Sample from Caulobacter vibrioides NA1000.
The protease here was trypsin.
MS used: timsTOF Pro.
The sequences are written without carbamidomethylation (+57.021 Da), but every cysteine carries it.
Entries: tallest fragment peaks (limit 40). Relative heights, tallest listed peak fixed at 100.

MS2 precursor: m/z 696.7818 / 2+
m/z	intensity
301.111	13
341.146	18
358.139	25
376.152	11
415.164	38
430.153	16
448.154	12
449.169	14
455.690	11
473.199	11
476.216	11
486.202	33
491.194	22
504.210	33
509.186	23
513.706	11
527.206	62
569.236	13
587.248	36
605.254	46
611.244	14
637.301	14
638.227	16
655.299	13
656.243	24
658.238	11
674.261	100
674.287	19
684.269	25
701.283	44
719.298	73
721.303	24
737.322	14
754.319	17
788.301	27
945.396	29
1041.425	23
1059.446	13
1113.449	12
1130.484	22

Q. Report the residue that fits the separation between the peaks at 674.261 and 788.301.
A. The residue matching the gap of 114.040 is asparagine (N), residue mass 114.043.

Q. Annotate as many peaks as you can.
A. y6 at 674.261, y7 at 788.301, b3 at 376.152, b5 at 504.210, b6 at 605.254, b7 at 719.298, b9 at 945.396, b10 at 1059.446, b11 at 1130.484, y4-H2O at 430.153, y6-H2O at 656.243, b3-H2O at 358.139, b4-H2O at 415.164, b5-H2O at 486.202, b6-H2O at 587.248, b7-CH4SO at 655.299, b7-H2O at 701.283, b10-H2O at 1041.425, b11-NH3 at 1113.449, a5 at 476.216, int. NAD at 301.111, int. NPE at 341.146, int. PENAD at 527.206

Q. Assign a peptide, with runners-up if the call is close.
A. EVM(ox)GATNPENADE, 99%

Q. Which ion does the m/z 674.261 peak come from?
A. m/z 674.261 is assigned as y6, that is, the last 6 residues (PENADE), charge 1+.

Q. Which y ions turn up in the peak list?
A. y6 and y7.